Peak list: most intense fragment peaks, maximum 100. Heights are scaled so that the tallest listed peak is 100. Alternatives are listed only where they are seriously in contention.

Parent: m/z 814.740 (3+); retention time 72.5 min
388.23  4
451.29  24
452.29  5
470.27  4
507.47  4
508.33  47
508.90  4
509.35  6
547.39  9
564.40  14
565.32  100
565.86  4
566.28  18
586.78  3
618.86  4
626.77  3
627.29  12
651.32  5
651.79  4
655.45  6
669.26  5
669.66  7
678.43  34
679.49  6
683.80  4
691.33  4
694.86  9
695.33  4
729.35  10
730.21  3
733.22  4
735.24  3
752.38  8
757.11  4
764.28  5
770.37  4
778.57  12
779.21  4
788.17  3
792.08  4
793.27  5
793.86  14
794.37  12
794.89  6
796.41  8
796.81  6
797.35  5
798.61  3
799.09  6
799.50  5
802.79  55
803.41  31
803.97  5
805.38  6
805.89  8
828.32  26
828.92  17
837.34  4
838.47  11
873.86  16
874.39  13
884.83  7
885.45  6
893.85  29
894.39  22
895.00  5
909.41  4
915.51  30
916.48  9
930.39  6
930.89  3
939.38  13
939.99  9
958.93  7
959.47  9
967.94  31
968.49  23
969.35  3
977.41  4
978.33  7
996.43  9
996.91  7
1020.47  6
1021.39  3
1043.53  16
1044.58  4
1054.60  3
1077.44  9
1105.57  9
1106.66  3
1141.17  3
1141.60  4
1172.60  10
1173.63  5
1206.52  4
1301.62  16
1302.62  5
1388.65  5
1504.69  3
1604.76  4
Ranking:
1. [+304.2071]-FNYSVQEESDTC[+57.0215]LGGK[+304.2071] - 99%
Explained intensity: 50% | Cleavages seen: 12 of 15 | Source protein: BRCA2 and CDKN1A-interacting protein (BCCIP, Q9P287) | Location: 264-279 | Species: Homo sapiens | Measured neutral mass: 2441.198 Da
Annotation:
451.29	y1
470.27	y6++
508.33	y2
547.39	y3-H2O
565.32	y3
627.29	y9-NH3++ or y9-H2O++
651.32	b8++
678.43	y4
679.49	y4 iso1
694.86	b9++
729.35	b3
730.21	b3 iso1
752.38	b10++
764.28	y11++
793.86	b11-H2O++
802.79	b11++
838.47	y5
873.86	b12-H2O++
915.51	b5
916.48	b5 iso1
967.94	b14++
996.43	b15++ or y15++
1043.53	b6
1044.58	b6 iso1
1054.60	y7
1141.60	y8
1172.60	b7
1173.63	b7 iso1
1301.62	b8
1302.62	b8 iso1
1388.65	b9
1604.76	b11

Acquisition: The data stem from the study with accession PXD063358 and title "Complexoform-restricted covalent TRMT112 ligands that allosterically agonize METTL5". Sampled organism(s): Homo sapiens. Experimental condition: strain: Ramos; material: cells; extract: streptavidin enrichment of probe-labelled proteins (protein-directed ABPP); method: TMT multiplex, MS3, Orbitrap; multiplexed conditions: DMSO or competitors FWG-1A, FWG-1B, FWG-2A, FWG-2B (50 µM, 3 h) followed by alkyne probes FWG-3A, FWG-3B, FWG-4A, FWG-4B (10 µM, 1 h); fraction: 06. Proteolysis was carried out with trypsin. Which fragmentation method? CID. Fragments were measured at unit resolution, so match them within 0.5 m/z.